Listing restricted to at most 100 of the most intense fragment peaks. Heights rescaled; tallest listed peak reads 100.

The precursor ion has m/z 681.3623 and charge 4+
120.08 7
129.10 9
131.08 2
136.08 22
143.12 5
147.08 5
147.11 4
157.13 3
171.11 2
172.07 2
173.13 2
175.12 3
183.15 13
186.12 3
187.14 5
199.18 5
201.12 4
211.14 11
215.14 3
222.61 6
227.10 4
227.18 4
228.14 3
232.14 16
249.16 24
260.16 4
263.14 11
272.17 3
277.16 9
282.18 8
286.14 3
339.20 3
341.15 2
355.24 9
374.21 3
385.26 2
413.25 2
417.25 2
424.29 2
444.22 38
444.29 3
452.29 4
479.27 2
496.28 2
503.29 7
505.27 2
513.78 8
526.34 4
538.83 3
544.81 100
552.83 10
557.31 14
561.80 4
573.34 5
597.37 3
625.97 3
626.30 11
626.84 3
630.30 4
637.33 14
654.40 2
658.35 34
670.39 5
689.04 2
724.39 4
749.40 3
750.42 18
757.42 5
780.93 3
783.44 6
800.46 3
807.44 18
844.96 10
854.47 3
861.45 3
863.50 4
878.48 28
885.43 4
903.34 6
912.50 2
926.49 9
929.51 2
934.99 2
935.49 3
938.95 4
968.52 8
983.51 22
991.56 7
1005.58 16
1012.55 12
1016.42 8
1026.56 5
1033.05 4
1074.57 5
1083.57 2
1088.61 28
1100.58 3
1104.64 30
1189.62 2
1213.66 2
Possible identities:
1. KANVIAGEAGGITQHIGAYNVTLPDGR, probability 99%
Molecular formula: C118H192N36O38; Error: +0.1 ppm; Explained intensity: 29%; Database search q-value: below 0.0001; Observed mass: 2721.420 Da
Assignments: 136.08 = Y immonium, 175.12 = y1, 222.61 = y4++, 228.14 = int GGI, 232.14 = y2, 385.26 = a4, 413.25 = b4, 444.22 = y4, 526.34 = b5, 557.31 = y5, 597.37 = b6, 654.40 = b7, 658.35 = y6, 689.04 = b21+++, 724.39 = b15++, 757.42 = y7, 780.93 = b16++, 783.44 = b8, 844.96 = b18++, 854.47 = b9, 926.49 = b19++, 934.99 = y18++, 935.49 = y18++ isotope, 968.52 = b11, 983.51 = b20++, 1033.05 = b21++, 1074.57 = b22-H2O++, 1083.57 = b22++

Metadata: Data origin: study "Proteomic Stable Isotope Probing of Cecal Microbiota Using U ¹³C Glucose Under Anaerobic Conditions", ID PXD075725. Conditions of this sample: organism: mouse cecal microbiota; treatment: 100% U-13C glucose labelling; medium: deoxygenated M9 medium with 0.3 g/L sodium thioglycolate; setting: anaerobic incubation. The peptides come from proteins digested with trypsin. MS instrument: Orbitrap Fusion Lumos | fragmentation: HCD.